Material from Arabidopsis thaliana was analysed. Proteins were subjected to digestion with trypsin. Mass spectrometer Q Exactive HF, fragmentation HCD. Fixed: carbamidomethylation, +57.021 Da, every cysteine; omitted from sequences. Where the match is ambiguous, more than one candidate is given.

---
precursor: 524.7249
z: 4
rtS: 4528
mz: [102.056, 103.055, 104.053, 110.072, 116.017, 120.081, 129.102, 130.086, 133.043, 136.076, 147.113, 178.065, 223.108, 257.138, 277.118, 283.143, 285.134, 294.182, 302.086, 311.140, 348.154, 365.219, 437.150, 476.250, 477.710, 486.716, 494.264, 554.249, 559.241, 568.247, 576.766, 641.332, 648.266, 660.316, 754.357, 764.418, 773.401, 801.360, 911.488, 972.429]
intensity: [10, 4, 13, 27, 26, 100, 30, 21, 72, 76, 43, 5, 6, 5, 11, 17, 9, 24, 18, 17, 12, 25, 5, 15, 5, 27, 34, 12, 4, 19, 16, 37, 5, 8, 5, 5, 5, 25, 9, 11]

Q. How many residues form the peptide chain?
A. A total of 16 residues.

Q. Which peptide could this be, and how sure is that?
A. MDKHIEMSYCCFEAFK
Conf.: high
Close rivals: none in contention

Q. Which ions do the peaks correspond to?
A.
| m/z | ion |
|---|---|
| 147.113 | y1 |
| 294.182 | y2 |
| 365.219 | y3 |
| 494.264 | y4 |
| 641.332 | y5 |
| 801.360 | y6 |
| 754.357 | b6 |
| 972.429 | b8 |
| 486.716 | b8++ |
| 568.247 | b9++ |
| 648.266 | b10++ |
| 129.102 | y1-H2O |
| 130.086 | y1-NH3 |
| 476.250 | y4-H2O |
| 477.710 | b8-H2O++ |
| 559.241 | b9-H2O++ |
| 277.118 | FE internal |
| 348.154 | FEA internal |
| 437.150 | CFE internal |
| 102.056 | immonium E |
| 104.053 | immonium M |
| 110.072 | immonium H |
| 120.081 | immonium F |
| 133.043 | immonium C(cam) |
| 136.076 | immonium Y |

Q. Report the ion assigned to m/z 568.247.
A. m/z 568.247 is assigned as b9++, that is, the first 9 residues (MDKHIEMSY), charge 2+.

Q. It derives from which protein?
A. AAA-ATPase At3g28580 (At3g28580, Q9LJJ7), residues 385 to 400; the same sequence is also encoded elsewhere (other genes: 4).